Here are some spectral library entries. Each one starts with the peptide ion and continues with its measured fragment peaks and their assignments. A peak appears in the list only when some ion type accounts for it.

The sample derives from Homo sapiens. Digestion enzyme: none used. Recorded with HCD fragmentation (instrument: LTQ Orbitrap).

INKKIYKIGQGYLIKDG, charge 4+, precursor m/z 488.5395
136.075 999 immonium Y
191.066 82 y2
200.139 89 a2
228.134 100 b2
319.160 692 y3
334.175 67 internal GYL
357.211 63 internal IKD
432.244 424 y4
470.295 75 internal LIKD
484.323 91 b4
545.328 265 y5
597.408 70 b5
622.378 95 b11²⁺
695.396 57 b12-NH3²⁺
703.909 89 b12²⁺
760.469 68 b6
765.407 55 y7
Match confidence: high, 99%

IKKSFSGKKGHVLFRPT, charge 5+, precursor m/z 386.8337
120.080 347 immonium F
217.118 289 y2
294.155 68 internal GHV
323.181 70 internal KGH
356.191 74 y3-NH3
373.218 153 y3
400.234 55 b11³⁺
417.260 144 internal LFR
520.286 999 y4
527.810 65 y9²⁺
633.370 726 y5
663.884 72 y12²⁺
732.439 216 y6
869.496 51 y7
926.518 151 y8
Match confidence: high, 99%